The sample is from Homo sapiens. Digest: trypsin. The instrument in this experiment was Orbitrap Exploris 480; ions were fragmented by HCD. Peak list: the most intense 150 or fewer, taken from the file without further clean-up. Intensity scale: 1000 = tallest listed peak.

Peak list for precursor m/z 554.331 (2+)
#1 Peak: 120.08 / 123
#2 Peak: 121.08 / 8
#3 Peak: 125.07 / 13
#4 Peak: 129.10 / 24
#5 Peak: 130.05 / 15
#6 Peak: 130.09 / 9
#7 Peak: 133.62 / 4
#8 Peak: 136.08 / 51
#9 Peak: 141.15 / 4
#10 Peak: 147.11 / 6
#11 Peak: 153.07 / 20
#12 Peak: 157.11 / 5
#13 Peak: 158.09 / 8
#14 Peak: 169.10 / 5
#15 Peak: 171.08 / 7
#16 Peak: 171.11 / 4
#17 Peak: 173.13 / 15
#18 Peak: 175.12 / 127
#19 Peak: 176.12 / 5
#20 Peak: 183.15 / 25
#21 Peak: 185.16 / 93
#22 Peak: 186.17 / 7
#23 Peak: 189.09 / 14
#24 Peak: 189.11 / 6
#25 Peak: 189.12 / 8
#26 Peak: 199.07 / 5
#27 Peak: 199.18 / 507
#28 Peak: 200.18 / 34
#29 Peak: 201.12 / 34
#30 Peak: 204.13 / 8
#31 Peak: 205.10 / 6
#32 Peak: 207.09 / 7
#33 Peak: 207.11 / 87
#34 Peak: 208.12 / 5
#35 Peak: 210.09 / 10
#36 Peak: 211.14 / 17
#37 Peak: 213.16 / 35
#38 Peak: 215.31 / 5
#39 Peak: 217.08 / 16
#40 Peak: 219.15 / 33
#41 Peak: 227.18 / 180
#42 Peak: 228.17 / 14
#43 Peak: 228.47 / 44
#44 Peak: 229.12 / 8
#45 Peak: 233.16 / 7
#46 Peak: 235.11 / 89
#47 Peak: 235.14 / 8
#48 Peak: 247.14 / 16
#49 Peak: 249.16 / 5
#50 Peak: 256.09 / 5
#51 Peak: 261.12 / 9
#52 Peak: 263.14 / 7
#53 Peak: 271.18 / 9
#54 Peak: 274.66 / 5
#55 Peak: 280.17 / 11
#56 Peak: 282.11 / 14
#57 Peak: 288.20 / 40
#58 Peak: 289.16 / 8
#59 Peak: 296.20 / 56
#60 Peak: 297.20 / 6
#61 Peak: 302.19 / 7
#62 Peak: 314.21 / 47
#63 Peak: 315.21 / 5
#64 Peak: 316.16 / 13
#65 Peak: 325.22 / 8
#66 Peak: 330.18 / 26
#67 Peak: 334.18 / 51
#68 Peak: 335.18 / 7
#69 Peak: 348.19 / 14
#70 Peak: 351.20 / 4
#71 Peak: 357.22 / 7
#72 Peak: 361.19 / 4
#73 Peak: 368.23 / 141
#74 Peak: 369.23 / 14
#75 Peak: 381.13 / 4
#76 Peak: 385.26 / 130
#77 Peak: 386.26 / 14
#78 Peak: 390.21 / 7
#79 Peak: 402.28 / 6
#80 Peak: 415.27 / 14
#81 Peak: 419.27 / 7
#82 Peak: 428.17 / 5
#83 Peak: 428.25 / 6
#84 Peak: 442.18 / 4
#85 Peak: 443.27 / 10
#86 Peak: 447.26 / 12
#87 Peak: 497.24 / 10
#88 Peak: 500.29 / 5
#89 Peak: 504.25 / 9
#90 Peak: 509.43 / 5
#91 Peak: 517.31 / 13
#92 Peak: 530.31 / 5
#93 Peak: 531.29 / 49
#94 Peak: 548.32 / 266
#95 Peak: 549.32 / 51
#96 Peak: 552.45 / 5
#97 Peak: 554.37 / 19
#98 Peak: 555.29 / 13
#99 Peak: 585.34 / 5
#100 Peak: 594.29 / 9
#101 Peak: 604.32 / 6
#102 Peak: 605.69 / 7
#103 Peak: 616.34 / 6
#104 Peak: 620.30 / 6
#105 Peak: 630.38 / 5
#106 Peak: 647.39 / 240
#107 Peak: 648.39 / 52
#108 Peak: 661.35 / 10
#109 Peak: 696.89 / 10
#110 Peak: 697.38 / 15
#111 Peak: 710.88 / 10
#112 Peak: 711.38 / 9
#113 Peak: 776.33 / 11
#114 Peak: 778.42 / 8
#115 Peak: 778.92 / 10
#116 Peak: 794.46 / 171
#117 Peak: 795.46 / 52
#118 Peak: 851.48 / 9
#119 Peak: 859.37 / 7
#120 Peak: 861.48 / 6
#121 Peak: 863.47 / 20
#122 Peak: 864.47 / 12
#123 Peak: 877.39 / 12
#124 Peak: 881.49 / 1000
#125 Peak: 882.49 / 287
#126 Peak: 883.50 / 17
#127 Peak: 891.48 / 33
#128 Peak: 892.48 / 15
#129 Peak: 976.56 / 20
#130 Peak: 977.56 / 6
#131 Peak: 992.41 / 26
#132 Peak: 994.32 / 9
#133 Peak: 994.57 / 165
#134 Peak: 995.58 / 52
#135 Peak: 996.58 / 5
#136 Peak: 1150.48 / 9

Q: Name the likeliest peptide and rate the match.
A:
  ILSFVYPIR | firm, 99%

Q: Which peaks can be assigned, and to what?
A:
| m/z | ion |
|---|---|
| 120.08 | imm(F) |
| 121.08 | imm(F) isotope |
| 136.08 | imm(Y) |
| 157.11 | y1-H2O |
| 158.09 | y1-NH3 |
| 173.13 | internal LS-CO |
| 175.12 | y1 |
| 176.12 | y1 isotope |
| 183.15 | internal PI-CO |
| 199.18 | a2 |
| 200.18 | a2 isotope |
| 201.12 | internal LS |
| 207.11 | internal SF-CO |
| 208.12 | internal SF-CO isotope |
| 211.14 | internal PI |
| 219.15 | internal FV-CO |
| 227.18 | b2 |
| 235.11 | internal SF |
| 247.14 | internal FV |
| 261.12 | internal YP |
| 263.14 | internal VY |
| 271.18 | y2-NH3 |
| 274.66 | y4^2 |
| 288.20 | y2 |
| 296.20 | b3-H2O |
| 297.20 | b3-H2O isotope |
| 314.21 | b3 |
| 315.21 | b3 isotope |
| 316.16 | internal SFV-H2O |
| 330.18 | internal LSF-H2O |
| 334.18 | internal SFV |
| 335.18 | internal SFV isotope |
| 348.19 | internal LSF |
| 368.23 | y3-NH3 |
| 369.23 | y3-NH3 isotope |
| 385.26 | y3 |
| 386.26 | y3 isotope |
| 443.27 | b4-H2O |
| 447.26 | internal LSFV |
| 497.24 | internal SFVY |
| 530.31 | y4-H2O |
| 531.29 | y4-NH3 |
| 548.32 | y4 |
| 549.32 | y4 isotope |
| 647.39 | y5 |
| 648.39 | y5 isotope |
| 794.46 | y6 |
| 795.46 | y6 isotope |
| 863.47 | y7-H2O |
| 864.47 | y7-H2O isotope |
| 881.49 | y7 |
| 882.49 | y7 isotope |
| 883.50 | y7 2nd isotope |
| 976.56 | y8-H2O |
| 977.56 | y8-H2O isotope |
| 994.57 | y8 |
| 995.58 | y8 isotope |
| 996.58 | y8 2nd isotope |